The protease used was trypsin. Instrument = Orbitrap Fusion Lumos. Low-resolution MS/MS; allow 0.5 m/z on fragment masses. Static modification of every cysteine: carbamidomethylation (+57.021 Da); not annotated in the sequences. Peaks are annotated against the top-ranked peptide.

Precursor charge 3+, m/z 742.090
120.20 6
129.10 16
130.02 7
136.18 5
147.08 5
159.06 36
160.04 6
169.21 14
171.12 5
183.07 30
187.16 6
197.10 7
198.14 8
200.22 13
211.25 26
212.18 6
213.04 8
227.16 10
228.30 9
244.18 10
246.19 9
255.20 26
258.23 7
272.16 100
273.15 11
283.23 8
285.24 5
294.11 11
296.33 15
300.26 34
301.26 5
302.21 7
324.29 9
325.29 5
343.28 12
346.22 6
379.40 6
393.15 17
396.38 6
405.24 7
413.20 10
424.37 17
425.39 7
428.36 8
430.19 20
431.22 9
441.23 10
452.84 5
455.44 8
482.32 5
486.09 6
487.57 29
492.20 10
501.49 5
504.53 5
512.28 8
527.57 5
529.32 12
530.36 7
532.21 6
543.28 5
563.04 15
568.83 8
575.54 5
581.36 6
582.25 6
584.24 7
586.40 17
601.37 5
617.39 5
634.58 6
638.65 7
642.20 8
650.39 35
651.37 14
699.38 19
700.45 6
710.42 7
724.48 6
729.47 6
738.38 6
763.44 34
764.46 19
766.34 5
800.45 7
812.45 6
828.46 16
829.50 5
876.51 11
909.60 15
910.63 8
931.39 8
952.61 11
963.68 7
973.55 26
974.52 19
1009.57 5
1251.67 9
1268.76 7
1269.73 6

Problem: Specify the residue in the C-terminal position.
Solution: It is lysine (K).

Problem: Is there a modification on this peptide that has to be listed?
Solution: Yes, as follows: oxidation on M17.

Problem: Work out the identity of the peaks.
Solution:
- 147.08: y1 +K
- 246.19: y2 +V
- 393.15: y3 +M[Oxidation]
- 492.20: y4 +V
- 650.39: y6 +SA
- 763.44: y7 +L
- 876.51: y8 +L
- 973.55: y9 +P
- 487.57: y9²⁺
- 586.40: y11²⁺ +VV
- 1268.76: y12 +P
- 699.38: y13²⁺ +K
- 812.45: y15²⁺ +QV
- 300.26: b2 +WI
- 601.37: b4 +WD
- 729.47: b5 +Q
- 828.46: b6 +V
- 1251.67: b10
- 129.10: y1-H2O
- 272.16: a2
- 159.06: Imm-W
- 651.37: y6 isotope
- 764.46: y7 isotope
- 829.50: b6 isotope
- 974.52: y9 isotope
- 1269.73: y12 isotope

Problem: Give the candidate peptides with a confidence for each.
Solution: WIWDQVKPVVPLLSAVM[Oxidation]VK - very high

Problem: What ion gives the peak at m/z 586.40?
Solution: m/z 586.40 is identified as y11²⁺, representing the last 11 residues (VVPLLSAVMVK), charge 2+.

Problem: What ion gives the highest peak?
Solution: The ion at m/z 272.16 is a2, corresponding to the first 2 residues (WI), charge 1+, minus CO.

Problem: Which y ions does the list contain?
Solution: y1, y2, y3, y4, y6, y7, y8, y9, y11, y12, y13 and y15.